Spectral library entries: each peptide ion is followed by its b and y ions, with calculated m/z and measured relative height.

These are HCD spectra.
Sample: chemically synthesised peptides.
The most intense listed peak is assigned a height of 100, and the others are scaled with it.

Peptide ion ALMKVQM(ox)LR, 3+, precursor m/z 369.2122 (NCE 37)
175.119;100 = y_1
185.128;26 = b_2
282.152;1 = y_4(2+)
288.203;43 = y_2
331.686;1 = y_5(2+)
395.734;18 = y_6(2+)
435.238;15 = y_3
461.254;2 = y_7(2+)
563.297;52 = y_4
662.365;70 = y_5
790.460;11 = y_6

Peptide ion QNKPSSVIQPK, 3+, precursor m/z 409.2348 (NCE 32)
147.113;14 = y_1
243.109;1 = b_2
243.158;4 = y_4(2+)
244.166;100 = y_2
292.692;1 = y_5(2+)
321.664;1 = b_6(2+)
371.198;5 = b_7(2+)
372.224;9 = y_3
428.250;3 = y_8(2+)
485.308;34 = y_4
492.298;1 = y_9(2+)
584.377;10 = y_5
642.321;1 = b_6
671.409;7 = y_6
758.441;3 = y_7
854.473;1 = b_8
855.493;11 = y_8

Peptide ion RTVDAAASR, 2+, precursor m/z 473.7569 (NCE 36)
175.119;79 = y_1
472.251;70 = b_4
475.262;100 = y_5
543.289;19 = b_5
590.289;13 = y_6
614.326;37 = b_6
685.363;15 = b_7
689.358;20 = y_7
790.405;36 = y_8

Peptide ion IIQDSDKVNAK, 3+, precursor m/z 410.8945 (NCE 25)
147.113;6 = y_1
216.134;1 = y_4(2+)
218.150;4 = y_2
227.175;13 = b_2
280.182;2 = y_5(2+)
332.193;6 = y_3
337.695;1 = y_6(2+)
355.234;1 = b_3
381.211;9 = y_7(2+)
431.261;5 = y_4
438.725;10 = y_8(2+)
502.754;85 = y_9(2+)
542.785;1 = b_10(2+)
559.296;100 = y_10(2+)
559.356;5 = y_5
674.383;2 = y_6
761.415;8 = y_7
876.442;19 = y_8
1004.501;2 = y_9

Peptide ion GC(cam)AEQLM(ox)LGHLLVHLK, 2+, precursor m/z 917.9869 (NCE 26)
397.256;55 = y_3
496.324;44 = y_4
546.198;34 = b_5
609.408;34 = y_5
788.392;89 = b_14(2+)
809.461;39 = y_14(2+)
844.934;100 = b_15(2+)
916.573;62 = y_8
1176.692;50 = y_10
1289.776;41 = y_11
1339.650;44 = b_12
1438.718;60 = b_13

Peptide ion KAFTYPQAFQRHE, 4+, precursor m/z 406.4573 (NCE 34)
148.060;73 = y_1
200.139;13 = b_2
285.119;40 = y_2
338.170;48 = y_8(3+)
347.208;18 = b_3
358.677;19 = y_5(2+)
394.196;26 = y_6(2+)
441.220;24 = y_3
448.255;87 = b_4
458.225;24 = y_7(2+)
475.230;4 = y_11(3+)
506.752;100 = y_8(2+)
569.279;31 = y_4
611.319;20 = b_5
716.347;41 = y_5
787.385;79 = y_6
915.443;25 = y_7

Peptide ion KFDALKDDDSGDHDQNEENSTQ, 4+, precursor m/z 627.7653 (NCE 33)
147.076;100 = y_1
248.124;20 = y_2
276.171;3 = b_2
335.156;2 = y_3
391.198;7 = b_3
409.724;2 = b_7(2+)
449.199;1 = y_4
462.235;3 = b_4
467.237;3 = b_8(2+)
520.558;3 = b_14(3+)
524.751;4 = b_9(2+)
563.245;4 = b_15(3+)
575.319;11 = b_5
578.242;1 = y_5
601.259;12 = b_16(3+)
644.273;13 = b_17(3+)
654.291;2 = b_12(2+)
687.287;5 = b_18(3+)
703.414;3 = b_6
707.284;1 = y_6
722.821;2 = b_13(2+)
725.302;3 = b_19(3+)
754.312;2 = b_20(3+)
780.334;7 = b_14(2+)
818.441;1 = b_7
844.363;4 = b_15(2+)
901.385;8 = b_16(2+)
933.468;1 = b_8
949.386;1 = y_8
965.906;8 = b_17(2+)
1023.910;1 = y_18(2+)
1030.427;10 = b_18(2+)
1048.495;2 = b_9
1087.449;3 = b_19(2+)
1130.965;1 = b_20(2+)

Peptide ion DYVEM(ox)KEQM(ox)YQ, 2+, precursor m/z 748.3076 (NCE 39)
147.076;71 = y_1
279.098;100 = b_2
310.140;37 = y_2
378.166;18 = b_3
457.175;7 = y_3
507.209;6 = b_4
842.371;7 = y_6
911.382;5 = b_7
1039.440;3 = b_8
1118.449;3 = y_8